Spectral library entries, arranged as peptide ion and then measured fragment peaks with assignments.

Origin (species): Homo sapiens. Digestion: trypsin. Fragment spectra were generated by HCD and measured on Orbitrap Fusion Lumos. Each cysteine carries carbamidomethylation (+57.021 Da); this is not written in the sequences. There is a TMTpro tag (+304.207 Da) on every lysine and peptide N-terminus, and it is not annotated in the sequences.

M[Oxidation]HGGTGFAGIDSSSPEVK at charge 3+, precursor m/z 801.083
(776.484 100) = y4;
(568.778 64) = b9++;
(451.320 52) = y1;
(149.542 43);
(490.751 38);
(550.389 37) = y2;
(540.267 36) = b8++;
(504.749 33) = b7++;
(149.548 31);
(682.833 27) = b11++;
(149.537 25);
(178.409 23);
(863.516 22) = y5;
(388.746 21) = y4++;
(536.779 20);
(431.214 19) = b6++;
(1152.607 19) = y8;
(149.558 18);
(679.431 17) = y3;
(149.527 17);
(650.834 15);
(422.209 15) = b6-H2O++;
(1037.580 14) = y7;
(611.323 14);
(950.548 13) = y6;
(149.553 13);
(227.102 13) = int(PE);
(508.268 13);
(458.752 12);
(149.563 12);
(149.532 12);
(589.310 10) = b2;
(625.320 10) = b10++;
(149.522 10);
(1008.492 9) = b7;
(472.749 9);
(149.568 9);
(149.517 9);
(399.215 9);
(199.107 8) = int(PE-CO);
(149.573 8);
(751.855 7);
(1079.527 7) = b8;
(559.772 7) = b9-H2O++;
(717.344 7) = b12-H2O++;
(1136.548 7) = b9;
(944.492 7) = b7-CH4SO;
(1015.527 7) = b8-CH4SO;
(452.250 6) = b1;
(149.512 6);
(1322.713 6) = y10;
(861.422 6) = b6;
(149.583 6);
(305.214 6) = intact tag;
(402.703 6) = b5++;
(780.086 6);
(525.311 5) = b2-CH4SO;
(230.170 5);
(149.502 5);
(760.861 5) = b13-H2O++;
(149.592 5);
(390.209 5);
(646.331 5) = b3;
(726.350 5) = b12++
Assignment confidence: 99%

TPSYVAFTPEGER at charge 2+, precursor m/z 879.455
(178.407 100);
(1352.646 46) = y12;
(1601.781 39);
(406.262 27) = b1;
(1597.764 16);
(178.413 16);
(1596.765 11);
(1600.777 10);
(361.183 7) = y3;
(857.441 7);
(906.431 6) = y8;
(175.119 6) = y1;
(587.279 6) = y5;
(230.170 5);
(1595.773 5);
(870.449 5) = precursor-H2O++;
(923.516 5) = b6;
(378.267 5) = a1;
(362.236 5);
(1528.732 4);
(305.214 4) = intact tag;
(852.481 4) = b5;
(1557.751 4);
(570.251 4) = y5-NH3;
(1584.758 4);
(753.411 4) = b4;
(864.420 4);
(1005.498 3) = y9;
(1453.693 3);
(1583.768 3);
(688.325 3) = y6;
(1308.620 3);
(1579.743 3);
(1168.560 2) = y10;
(590.348 2) = b3;
(1070.584 2) = b7;
(1631.788 2);
(1171.639 2) = b8;
(199.789 2);
(1255.594 2) = y11;
(1525.734 2);
(929.471 2);
(835.392 2) = y7;
(566.294 2);
(1554.743 2);
(527.246 2);
(1334.630 2) = y12-H2O;
(992.508 2);
(762.432 2);
(1629.778 2);
(451.320 2);
(326.145 2);
(177.975 2);
(1153.619 2) = b8-H2O;
(237.123 2);
(1403.553 1);
(1209.378 1);
(671.297 1) = y6-NH3;
(150.293 1);
(1556.743 1);
(683.585 1);
(1540.726 1);
(711.936 1);
(993.117 1)
Assignment confidence: 99%

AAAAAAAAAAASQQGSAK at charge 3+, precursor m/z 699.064
(401.741 100);
(437.259 86);
(366.222 69);
(666.411 50) = y4;
(472.778 47);
(178.411 40);
(451.320 29) = y1;
(178.404 26);
(330.704 26);
(794.469 19) = y5;
(522.357 18) = y2;
(802.475 17) = b7;
(660.401 16) = b5;
(731.438 16) = b6;
(873.511 16) = b8;
(1009.559 16) = y7;
(944.548 15) = b9;
(508.297 13);
(609.389 12) = y3;
(589.363 12) = b4;
(777.444 11) = y5-NH3;
(1015.585 11) = b10;
(1080.596 8) = y8;
(1086.621 7) = b11;
(922.526 6) = y6;
(905.502 5) = y6-NH3;
(401.239 5);
(518.326 4) = b3;
(214.118 4) = int(AAA);
(388.733 4) = y5-H2O++;
(436.758 4);
(493.324 4);
(1151.632 4) = y9;
(776.457 4) = y5-H2O;
(216.098 4) = int(GSA);
(365.721 3);
(295.185 3);
(1821.694 3);
(648.400 3) = y4-H2O;
(452.762 3) = y6-H2O++;
(305.214 3) = intact tag;
(257.125 2);
(715.389 2);
(178.400 2);
(992.535 2) = y7-NH3;
(1886.463 2);
(376.252 2) = b1;
(327.130 2);
(427.194 2);
(143.081 2);
(240.097 2);
(344.157 2) = int(SQQ);
(1173.655 2) = b12;
(743.899 2);
(587.332 2);
(285.155 2) = int(AAAA);
(543.817 2);
(178.416 2);
(169.097 2);
(904.516 2) = y6-H2O;
(929.447 2);
(447.289 2) = b2;
(472.278 2);
(388.289 2)
Assignment confidence: 99%